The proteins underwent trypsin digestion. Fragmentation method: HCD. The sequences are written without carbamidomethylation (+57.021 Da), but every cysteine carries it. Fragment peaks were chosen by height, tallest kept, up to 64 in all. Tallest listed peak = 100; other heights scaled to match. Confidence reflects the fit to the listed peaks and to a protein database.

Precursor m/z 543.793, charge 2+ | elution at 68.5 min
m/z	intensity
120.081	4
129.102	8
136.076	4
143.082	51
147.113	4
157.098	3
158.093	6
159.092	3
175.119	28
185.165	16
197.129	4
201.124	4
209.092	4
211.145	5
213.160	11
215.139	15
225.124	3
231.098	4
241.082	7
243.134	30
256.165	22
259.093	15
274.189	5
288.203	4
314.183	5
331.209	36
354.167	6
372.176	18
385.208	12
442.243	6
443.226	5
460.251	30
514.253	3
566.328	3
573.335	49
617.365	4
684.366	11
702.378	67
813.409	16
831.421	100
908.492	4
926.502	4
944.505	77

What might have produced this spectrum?
[+43.0058]-VLEELEGVR (99%)

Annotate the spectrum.
175.119  y1
274.189  y2
331.209  y3
460.251  y4
573.335  y5
702.378  y6
831.421  y7
944.505  y8
143.082  b1
256.165  b2
385.208  b3
514.253  b4
158.093  y1-NH3
314.183  y3-NH3
442.243  y4-H2O
443.226  y4-NH3
684.366  y6-H2O
926.502  y8-H2O
129.102  internal-GV-CO
157.098  internal-GV
215.139  internal-LE-CO
225.124  internal-LE-H2O
231.098  internal-EE-CO
241.082  internal-EE-H2O
243.134  internal-LE
259.093  internal-EE
354.167  internal-LEE-H2O
372.176  internal-LEE

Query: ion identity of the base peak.
At m/z 831.421 the ion is y7, which denotes the last 7 residues (EELEGVR), charge 1+.

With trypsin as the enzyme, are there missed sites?
It has none.

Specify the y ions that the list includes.
y1, y2, y3, y4, y5, y6, y7 and y8.

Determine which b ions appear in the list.
b1, b2, b3 and b4.